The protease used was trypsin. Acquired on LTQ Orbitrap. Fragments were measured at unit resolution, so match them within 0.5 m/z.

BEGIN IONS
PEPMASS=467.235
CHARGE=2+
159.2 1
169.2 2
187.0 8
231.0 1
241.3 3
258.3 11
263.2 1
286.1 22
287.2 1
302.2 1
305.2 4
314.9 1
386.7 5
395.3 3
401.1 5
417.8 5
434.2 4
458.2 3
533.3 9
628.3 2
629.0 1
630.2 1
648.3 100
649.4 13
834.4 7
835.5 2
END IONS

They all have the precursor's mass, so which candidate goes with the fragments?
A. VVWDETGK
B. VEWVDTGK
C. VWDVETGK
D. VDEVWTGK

C = VWDVETGK. Tally of matched b and y ions: 5 for A, 4 for B, 9 for C and 4 for D.

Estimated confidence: 99%
Marked peaks: 187.0 y2-NH3, 258.3 a2 or y5-H2O²⁺, 286.1 b2, 305.2 y3, 401.1 b3, 417.8 y7²⁺, 434.2 y4, 458.2 precursor-H2O²⁺, 533.3 y5, 648.3 y6, 649.4 y6 iso1, 834.4 y7, 835.5 y7 iso1